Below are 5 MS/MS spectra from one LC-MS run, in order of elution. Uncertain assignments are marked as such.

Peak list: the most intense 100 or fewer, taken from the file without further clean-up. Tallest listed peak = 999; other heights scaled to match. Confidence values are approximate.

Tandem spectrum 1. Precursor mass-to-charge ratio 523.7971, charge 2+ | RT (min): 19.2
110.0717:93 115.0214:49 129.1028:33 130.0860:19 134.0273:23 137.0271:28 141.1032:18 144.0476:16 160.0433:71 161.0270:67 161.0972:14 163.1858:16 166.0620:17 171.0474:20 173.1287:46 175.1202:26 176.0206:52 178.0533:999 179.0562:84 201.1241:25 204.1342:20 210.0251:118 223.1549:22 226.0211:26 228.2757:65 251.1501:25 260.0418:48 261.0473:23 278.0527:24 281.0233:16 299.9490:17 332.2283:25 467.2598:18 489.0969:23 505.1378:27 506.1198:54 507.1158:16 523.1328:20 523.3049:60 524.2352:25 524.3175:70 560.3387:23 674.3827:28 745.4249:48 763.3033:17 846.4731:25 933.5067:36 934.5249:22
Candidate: LSTANDIK[Carbamidomethyl]K - 0.35; or another sequence or form - 0.65
Fragment assignments:
ion	m/z
y6	745.4249
a2	173.1287
y8	933.5067
y1-H2O	129.1028
y5	674.3827
b2	201.1241
y7	846.4731
y2	332.2283
y4	560.3387
y1-NH3	130.0860
y8++	467.2598

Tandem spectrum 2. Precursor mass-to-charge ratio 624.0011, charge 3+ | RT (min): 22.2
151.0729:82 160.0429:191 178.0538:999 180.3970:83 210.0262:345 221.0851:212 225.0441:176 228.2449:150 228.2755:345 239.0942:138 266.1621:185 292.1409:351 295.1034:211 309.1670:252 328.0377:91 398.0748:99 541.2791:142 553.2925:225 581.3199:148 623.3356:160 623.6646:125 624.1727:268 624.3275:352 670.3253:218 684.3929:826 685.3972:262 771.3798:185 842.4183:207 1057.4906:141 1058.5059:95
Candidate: RAQANETATNKPPETIK isolated at M+1 - 0.90
Molecular formula: C78H133N25O28; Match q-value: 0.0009
Fragment assignments:
ion	m/z
y6	684.3929
y6 13C	685.3972
b6	670.3253
b8	842.4183
b7	771.3798
b5	541.2791
b10	1057.4906
parent+++	623.6646

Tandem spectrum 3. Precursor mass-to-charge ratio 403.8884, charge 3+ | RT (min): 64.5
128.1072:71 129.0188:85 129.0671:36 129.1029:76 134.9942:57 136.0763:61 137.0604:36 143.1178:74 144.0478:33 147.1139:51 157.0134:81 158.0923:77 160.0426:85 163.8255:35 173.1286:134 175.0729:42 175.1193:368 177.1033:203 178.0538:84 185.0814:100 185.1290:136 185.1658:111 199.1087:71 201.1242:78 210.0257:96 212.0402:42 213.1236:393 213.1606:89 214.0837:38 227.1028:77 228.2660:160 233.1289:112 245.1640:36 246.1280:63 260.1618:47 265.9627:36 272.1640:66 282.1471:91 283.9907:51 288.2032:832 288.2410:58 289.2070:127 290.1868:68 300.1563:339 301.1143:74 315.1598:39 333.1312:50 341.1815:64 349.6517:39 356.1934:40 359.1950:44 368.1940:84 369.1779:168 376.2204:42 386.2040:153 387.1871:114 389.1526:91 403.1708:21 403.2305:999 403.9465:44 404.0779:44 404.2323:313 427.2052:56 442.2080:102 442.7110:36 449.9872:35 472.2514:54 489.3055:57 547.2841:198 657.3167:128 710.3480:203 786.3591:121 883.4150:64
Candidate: VLIPEMVHDR isolated at M+1 - 0.99
Molecular formula: C53H89N15O15S; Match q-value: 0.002
Fragment assignments:
ion	m/z
y1	175.1193
y5	657.3167
y6	786.3591
a2	185.1658
y7++	442.2080
b2	213.1606
y1-NH3	158.0923
y7	883.4150
y3	427.2052
y7++ 13C	442.7110

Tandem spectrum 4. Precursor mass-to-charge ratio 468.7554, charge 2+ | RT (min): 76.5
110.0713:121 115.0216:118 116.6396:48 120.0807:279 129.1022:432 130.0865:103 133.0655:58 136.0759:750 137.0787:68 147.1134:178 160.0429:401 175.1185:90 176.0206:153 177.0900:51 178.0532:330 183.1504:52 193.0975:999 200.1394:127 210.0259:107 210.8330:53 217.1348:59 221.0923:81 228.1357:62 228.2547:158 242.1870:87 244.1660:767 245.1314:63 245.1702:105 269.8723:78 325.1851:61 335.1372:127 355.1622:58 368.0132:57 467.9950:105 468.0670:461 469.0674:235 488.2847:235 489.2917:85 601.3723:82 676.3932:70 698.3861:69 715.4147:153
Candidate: GYNLPFPK isolated at M+1 - 0.99
Molecular formula: C46H66N10O11; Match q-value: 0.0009
Fragment assignments:
ion	m/z
a2	193.0975
y2	244.1660
imm Y	136.0759
y1-H2O	129.1022
imm F	120.0807
y4	488.2847
y1	147.1134
y6	715.4147
internal NL-CO	200.1394
b3	335.1372
y2 13C	245.1702
y1-NH3	130.0865
y4 13C	489.2917
y5	601.3723
b2	221.0923
y6-NH3	698.3861
imm Y 13C	137.0787
internal PF	245.1314
internal NL	228.1357
internal NLP	325.1851
internal PF-CO	217.1348

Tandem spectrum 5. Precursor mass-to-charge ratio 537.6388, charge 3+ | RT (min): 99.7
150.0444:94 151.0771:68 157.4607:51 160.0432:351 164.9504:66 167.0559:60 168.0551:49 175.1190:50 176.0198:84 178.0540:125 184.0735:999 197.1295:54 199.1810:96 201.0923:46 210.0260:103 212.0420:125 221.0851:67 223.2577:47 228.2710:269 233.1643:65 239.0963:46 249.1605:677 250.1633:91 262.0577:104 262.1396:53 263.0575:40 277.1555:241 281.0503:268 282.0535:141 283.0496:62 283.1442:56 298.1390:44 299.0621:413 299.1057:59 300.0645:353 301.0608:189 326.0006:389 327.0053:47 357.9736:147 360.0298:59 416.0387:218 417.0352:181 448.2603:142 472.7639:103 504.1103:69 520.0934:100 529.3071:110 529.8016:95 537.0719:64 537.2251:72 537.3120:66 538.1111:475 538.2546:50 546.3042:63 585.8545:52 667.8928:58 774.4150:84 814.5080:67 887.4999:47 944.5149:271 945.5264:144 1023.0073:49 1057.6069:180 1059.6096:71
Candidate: YIYLIGLLDRNEK isolated at M+1 - 0.99
Molecular formula: C75H120N18O21; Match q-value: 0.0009
Fragment assignments:
ion	m/z
a2	249.1605
y8	944.5149
b2	277.1555
y9	1057.6069
y8 13C	945.5264
y9++	529.3071
y8++	472.7639
a2 13C	250.1633
y6	774.4150
y4	546.3042
y10++	585.8545
y7	887.4999

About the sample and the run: Sample origin: Temnothorax nylanderi. For digestion, trypsin was used. Instrument and fragmentation method: Q Exactive HF, HCD.